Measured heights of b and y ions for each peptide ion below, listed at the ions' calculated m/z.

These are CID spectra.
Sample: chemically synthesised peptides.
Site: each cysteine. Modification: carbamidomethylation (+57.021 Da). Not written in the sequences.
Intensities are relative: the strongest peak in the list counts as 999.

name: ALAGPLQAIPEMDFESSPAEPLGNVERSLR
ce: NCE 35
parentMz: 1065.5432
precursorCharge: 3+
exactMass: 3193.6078
mz: [410.2398,523.3239,570.8278,651.3824,719.3940,722.4196,806.4261,835.5036,944.4816,1001.9951,1180.5630,1237.1050,1272.6235,1336.6528,1393.1949,1441.7213,1470.2321,1505.7506]
int: [20,30,30,50,20,40,20,70,50,20,999,280,370,120,30,100,50,50]
ion: ["b5","b6","y10++","b7","y13++","b8","y15++","b9","y17++","y18++","y21++","y22++","y23++","y24++","y25++","y26++","y27++","y28++"]

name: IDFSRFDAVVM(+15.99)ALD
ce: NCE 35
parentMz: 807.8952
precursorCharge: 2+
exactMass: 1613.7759
mz: [247.1288,318.1660,465.2014,564.2698,575.7982,619.3198,620.3055,649.3159,663.3382,684.8345,693.8397,734.3753,741.3765,751.3532,766.3882,881.4152,952.4523,996.4706,1051.5208,1150.5891,1152.5718,1297.6245,1368.6616]
int: [20,70,150,260,20,60,20,140,60,999,70,80,869,20,50,70,90,30,480,320,80,110,50]
ion: ["y2","y3","y4","y5","b10++","b5","y11++","b11++","y6","b12++","y12++","y7","b13++","y13++","b6","b7","b8","y9","b9","b10","y10","b11","b12"]

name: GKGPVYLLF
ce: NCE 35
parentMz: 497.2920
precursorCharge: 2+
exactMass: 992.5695
mz: [166.0863,186.1237,279.1703,358.2105,392.2544,414.7525,439.2664,555.3177,602.3297,715.4138,751.4389,808.4603,828.4978]
int: [370,80,280,50,330,370,340,260,260,390,10,120,999]
ion: ["y1","b2","y2","b7++","y3","b8++","b5","y4","b6","b7","y6","y7","b8"]

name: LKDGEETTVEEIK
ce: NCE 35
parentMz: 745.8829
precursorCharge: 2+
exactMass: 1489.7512
mz: [242.1863,260.1969,357.2133,359.7027,387.1874,389.2395,414.2347,487.2455,518.2820,543.2773,551.7668,616.2881,617.3505,625.2933,672.3199,689.3408,718.3981,773.3676,819.4458,874.4153,948.4884,973.4836,1077.5310,1102.5262,1134.5525,1231.5688,1249.5795,1344.6530]
int: [90,100,90,10,60,60,20,20,120,90,30,50,140,20,160,370,150,50,170,40,350,120,70,90,340,420,999,150]
ion: ["b2","y2","b3","y6++","b7++","y3","b4","b9++","y4","b5","b10++","b11++","y5","y11++","b6","y12++","y6","b7","y7","b8","y8","b9","y9","b10","y10","b11","y11","b12"]

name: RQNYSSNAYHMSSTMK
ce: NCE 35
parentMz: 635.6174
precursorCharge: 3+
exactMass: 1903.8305
mz: [278.1533,281.6403,285.1670,325.1562,342.6564,379.2010,399.2099,411.1859,425.6937,461.2123,466.2330,492.7175,528.2361,542.7440,553.2650,562.2732,585.2575,611.2734,628.7736,649.3052,672.2896,676.7936,684.3055,720.3097,736.3373,753.8212,763.8257,810.8427,814.3495,821.3644,850.3802,874.8720,879.8698,921.4173,984.4277,1055.4648,1084.4806,1169.5078,1221.5396,1256.5398]
int: [50,10,20,70,20,40,80,599,40,480,80,240,160,50,450,150,120,849,60,130,20,230,899,380,130,30,70,30,250,999,270,30,250,709,310,70,679,20,20,10]
ion: ["y2","b4++","b2","b5++","y6++","y3","b3","y7++","b7++","b8++","y4","y8++","y9++","b9++","y5","b4","y10++","b10++","y11++","b5","y12++","b11++","y6","b12++","b6","y13++","b13++","y14++","b14++","y7","b7","y15++","b15++","b8","y8","y9","b9","y10","b10","y11"]

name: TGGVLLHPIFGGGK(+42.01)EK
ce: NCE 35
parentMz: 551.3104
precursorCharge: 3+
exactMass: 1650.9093
mz: [216.0979,276.1554,315.1663,339.7003,382.7005,428.2504,444.7687,446.2609,487.7689,503.2824,518.3029,556.2984,560.3038,575.3244,603.8351,612.8404,617.3253,669.3824,678.3933,718.9166,747.4274,753.4092,764.3937,775.9381,888.5302,974.5306]
int: [70,30,120,10,50,60,40,10,150,30,60,20,20,20,10,280,50,999,40,120,559,20,60,170,40,70]
ion: ["b3","y2","b4","b7++","y7++","b5","b9++","y3","y9++","y4","b10++","y10++","y5","b12++","b13++","y11++","y6","y12++","b7","y13++","y14++","b15++","y7","y15++","b9","y9"]

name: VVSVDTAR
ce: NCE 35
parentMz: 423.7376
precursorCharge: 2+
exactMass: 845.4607
mz: [175.1190,199.1441,286.1761,324.6692,347.2037,374.2034,385.2445,462.2307,500.2715,561.2991,648.3311,747.3995]
int: [20,310,30,10,20,10,40,100,20,50,999,10]
ion: ["y1","b2","b3","y6++","y3","y7++","b4","y4","b5","y5","y6","y7"]

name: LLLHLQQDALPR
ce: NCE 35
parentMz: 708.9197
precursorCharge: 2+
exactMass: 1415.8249
mz: [227.1754,272.1717,340.2595,359.7342,385.2558,414.2221,423.7634,456.2929,477.3184,481.2769,516.7955,539.2936,571.3198,573.3375,590.4025,595.8356,652.3777,699.3784,718.4610,827.4370,846.5196,940.5211,961.5466,1032.5836,1077.5800,1145.6677,1190.6641,1242.7205]
int: [30,180,10,20,90,10,10,390,210,20,30,589,140,20,240,350,130,999,70,460,90,509,260,110,190,230,60,30]
ion: ["b2","y2","b3","b6++","y3","y7++","b7++","y4","b4","b8++","b9++","y9++","y5","b10++","b5","y10++","y11++","y6","b6","y7","b7","y8","b8","b9","y9","b10","y10","b11"]

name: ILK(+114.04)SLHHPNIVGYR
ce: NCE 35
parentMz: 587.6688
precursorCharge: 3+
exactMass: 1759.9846
mz: [227.1754,338.1823,395.2037,409.7296,469.3133,472.2773,478.2591,494.2722,520.8036,546.7885,556.3453,577.8251,603.3306,607.3562,634.3671,646.8466,669.4294,683.9013,712.4120,721.3992,767.9155,793.9437,806.4883,818.4519,824.4575,943.5472,955.5108]
int: [30,20,70,200,200,70,110,90,30,110,20,130,30,60,30,260,20,20,10,50,999,20,50,250,110,110,40]
ion: ["b2","y2","y3","y7++","b3","b7++","y8++","y4","b8++","y9++","b4","b9++","y10++","y5","b10++","y11++","b5","b11++","b12++","y6","y12++","b13++","b6","y7","y13++","b7","y8"]

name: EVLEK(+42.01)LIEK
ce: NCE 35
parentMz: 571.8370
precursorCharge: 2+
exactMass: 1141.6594
mz: [229.1183,276.1554,336.7182,342.2024,389.2395,401.2395,457.7815,471.2449,498.7842,502.3235,507.3157,641.3505,672.4291,754.4345,801.4716,867.5186,914.5557,996.5612,1013.6241]
int: [180,320,10,50,310,140,999,100,70,430,120,60,839,140,569,140,519,290,100]
ion: ["b2","y2","y5++","b3","y3","y6++","y7++","b4","b8++","y4","y8++","b5","y5","b6","y6","b7","y7","b8","y8"]